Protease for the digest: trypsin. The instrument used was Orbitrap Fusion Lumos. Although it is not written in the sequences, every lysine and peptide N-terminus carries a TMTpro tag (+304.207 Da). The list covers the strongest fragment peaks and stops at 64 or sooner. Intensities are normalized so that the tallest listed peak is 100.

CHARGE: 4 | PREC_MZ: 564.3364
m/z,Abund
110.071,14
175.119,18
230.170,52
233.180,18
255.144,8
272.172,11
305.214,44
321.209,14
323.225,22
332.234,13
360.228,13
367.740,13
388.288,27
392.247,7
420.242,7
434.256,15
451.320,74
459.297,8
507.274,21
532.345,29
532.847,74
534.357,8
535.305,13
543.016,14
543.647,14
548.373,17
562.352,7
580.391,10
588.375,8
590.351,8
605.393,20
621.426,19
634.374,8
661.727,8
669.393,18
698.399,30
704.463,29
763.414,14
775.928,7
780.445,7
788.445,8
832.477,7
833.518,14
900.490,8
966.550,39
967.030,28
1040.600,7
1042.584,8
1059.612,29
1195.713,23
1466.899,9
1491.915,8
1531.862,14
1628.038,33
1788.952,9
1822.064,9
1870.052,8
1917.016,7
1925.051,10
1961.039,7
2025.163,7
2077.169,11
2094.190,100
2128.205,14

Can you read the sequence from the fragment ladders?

The neutral mass calculated from the precursor m/z 564.3364 and charge 4+ is 2253.316 Da.

y series, C-terminal end first, starting from the mass of water plus a proton (19.018):
y1 175.119: +156.101 = R
y2 272.172: +97.053 = P
y4 833.518: +561.346 = a gap (could be E + K(+304.21), in either order)
y6 1059.612: +226.094 = a gap (could be E + P, in either order)
y7 1491.915: +432.303 = K(+304.21)
Gap from the last y ion to MH+: 762.41 = unidentified residues

b ions in order from the N-terminus, measured from a proton (1.007):
b1 434.256: +433.249 = E with the terminal +304.21
b2 535.305: +101.049 = T
b3 634.374: +99.069 = V
b4 763.414: +129.040 = E
b5 1195.713: +432.299 = K(+304.21)

These singly charged ions give only part of the sequence: ETVEK[gap 226.094][gap 561.346]PR.

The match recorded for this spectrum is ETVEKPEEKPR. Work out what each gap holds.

226.094 Da is PE, whose residues add up to 226.095.
561.346 Da is EK[TMTpro], whose residues add up to 561.345.
The whole peptide comes to 2253.315 Da, against 2253.316 measured.

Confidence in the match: almost certain, 99%
Peak identities: 175.119 y1 | 272.172 y2 | 833.518 y4 | 1059.612 y6 | 1491.915 y7 | 434.256 b1 | 535.305 b2 | 634.374 b3 | 763.414 b4 | 1195.713 b5 | 775.928 b8(2+) | 661.727 b9(3+) | 1040.600 b10(2+) | 255.144 y2-NH3 | 1042.584 y6-NH3 | 305.214 cleaved tag